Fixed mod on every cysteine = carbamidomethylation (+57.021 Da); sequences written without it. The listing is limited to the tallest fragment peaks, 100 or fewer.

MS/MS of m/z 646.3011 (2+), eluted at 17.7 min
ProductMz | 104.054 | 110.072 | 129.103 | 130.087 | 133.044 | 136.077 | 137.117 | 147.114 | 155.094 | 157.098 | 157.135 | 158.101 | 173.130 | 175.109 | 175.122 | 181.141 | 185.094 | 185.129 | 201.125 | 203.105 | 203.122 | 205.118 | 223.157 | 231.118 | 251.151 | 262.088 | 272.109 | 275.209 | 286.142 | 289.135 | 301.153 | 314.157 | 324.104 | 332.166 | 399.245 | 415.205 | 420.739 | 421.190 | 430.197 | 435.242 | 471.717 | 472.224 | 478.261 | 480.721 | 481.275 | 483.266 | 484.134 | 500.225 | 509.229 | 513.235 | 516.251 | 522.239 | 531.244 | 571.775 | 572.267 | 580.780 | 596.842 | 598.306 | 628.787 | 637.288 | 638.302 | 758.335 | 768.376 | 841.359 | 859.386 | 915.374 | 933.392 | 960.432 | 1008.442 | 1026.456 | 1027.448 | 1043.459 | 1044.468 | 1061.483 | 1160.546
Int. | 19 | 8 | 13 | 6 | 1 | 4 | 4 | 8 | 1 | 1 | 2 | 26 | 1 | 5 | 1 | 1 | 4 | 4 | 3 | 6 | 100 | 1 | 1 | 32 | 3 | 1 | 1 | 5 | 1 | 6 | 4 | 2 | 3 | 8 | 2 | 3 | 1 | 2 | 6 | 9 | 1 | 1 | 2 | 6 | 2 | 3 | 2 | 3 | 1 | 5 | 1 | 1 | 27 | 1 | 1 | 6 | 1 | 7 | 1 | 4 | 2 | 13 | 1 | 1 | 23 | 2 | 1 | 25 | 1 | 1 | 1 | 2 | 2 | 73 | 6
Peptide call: MVTTTCYCKK
Probability correct: 0.99
Molecular formula: C53H90N14O17S3
Error: +8.2 ppm
Intensity explained: 81%
Protein's organism: Homo sapiens
Measured neutral mass: 1290.588 Da
Peak labels: Imm-M (104.054), y1-H2O (129.103), y1-NH3 (130.087), Imm-C(cam) (133.044), Imm-Y (136.077), y1 (147.114), internal VT-CO (173.130), internal TT-CO (175.109), internal TT-H2O (185.094), internal VT (201.125), internal TT (203.105), a2 (203.122), b2 (231.118), internal TC (262.088), y2 (275.209), internal CK (289.135), b3-H2O (314.157), internal CY (324.104), b3 (332.166), b4-H2O (415.205), y6-H2O++ (421.190), y6++ (430.197), y3 (435.242), y7-H2O++ (471.717), y7++ (480.721), internal CYC (484.134), b5-H2O (516.251), y8-H2O++ (522.239), y8++ (531.244), y9-H2O++ (571.775), y9-NH3++ (572.267), y9++ (580.780), y4 (598.306), y5 (758.335), y6 (859.386), y7 (960.432), y8 (1061.483), y9 (1160.546)

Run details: This one is from Homo sapiens. Conditions of this sample: extract: whole proteome; method: triplex SILAC (light/medium/heavy), basic reversed-phase fractionation, Q Exactive; silac mix: light DMSO, medium lenalidomide 1 uM, heavy lenalidomide 10 uM; fraction: 21. Proteins were proteolysed with trypsin. How were the ions fragmented? By HCD.